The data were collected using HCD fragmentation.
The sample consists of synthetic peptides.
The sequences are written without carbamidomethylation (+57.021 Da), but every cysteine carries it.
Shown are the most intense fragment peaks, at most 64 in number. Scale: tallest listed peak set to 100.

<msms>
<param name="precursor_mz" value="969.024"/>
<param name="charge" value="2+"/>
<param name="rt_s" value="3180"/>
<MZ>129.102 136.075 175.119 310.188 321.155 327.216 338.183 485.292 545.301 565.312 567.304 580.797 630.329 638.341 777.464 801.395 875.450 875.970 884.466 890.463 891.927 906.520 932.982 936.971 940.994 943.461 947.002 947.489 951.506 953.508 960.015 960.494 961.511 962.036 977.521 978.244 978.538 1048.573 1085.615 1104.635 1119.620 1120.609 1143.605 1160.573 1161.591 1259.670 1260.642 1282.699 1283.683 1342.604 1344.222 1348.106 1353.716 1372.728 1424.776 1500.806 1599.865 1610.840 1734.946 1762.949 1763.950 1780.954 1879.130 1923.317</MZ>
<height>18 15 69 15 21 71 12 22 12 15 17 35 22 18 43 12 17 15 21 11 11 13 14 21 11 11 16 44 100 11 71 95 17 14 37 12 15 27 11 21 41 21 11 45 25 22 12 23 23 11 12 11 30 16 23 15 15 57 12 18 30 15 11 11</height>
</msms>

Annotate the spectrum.
175.119: y(1)+ +R, 338.183: y(2)+ +Y, 565.312: y(4)+ +QV, 777.464: y(6)+ +VL, 906.520: y(7)+ +E, 1048.573: y(9)+ +AA, 1119.620: y(10)+ +A, 1282.699: y(11)+ +Y, 1353.716: y(12)+ +A, 1424.776: y(13)+ +A, 1610.840: y(14)+ +W, 327.216: b(3)+ +GLR, 960.494: b(9)+, 1160.573: b(11)+ +AE, 580.797: b(11)++, 1259.670: b(12)+ +V, 630.329: b(12)++, 1372.728: b(13)+ +L, 1500.806: b(14)+ +Q, 1599.865: b(15)+ +V, 1762.949: b(16)+ +Y, 321.155: y(2)-NH3+, 875.450: y(15)-NH3++, 310.188: b(3)-NH3+, 567.304: b(5)-NH3+, 638.341: b(6)-NH3+, 801.395: b(7)-NH3+, 943.461: b(9)-NH3+, 1734.946: a(16)+, 960.015: precursor-H2O++, 136.075: immonium Y, 1763.950: b(16)+ isotope

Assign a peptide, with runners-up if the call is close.
GLRWAAYAAAEVLQVYR
Confidence: near certain, 99%
Next best: none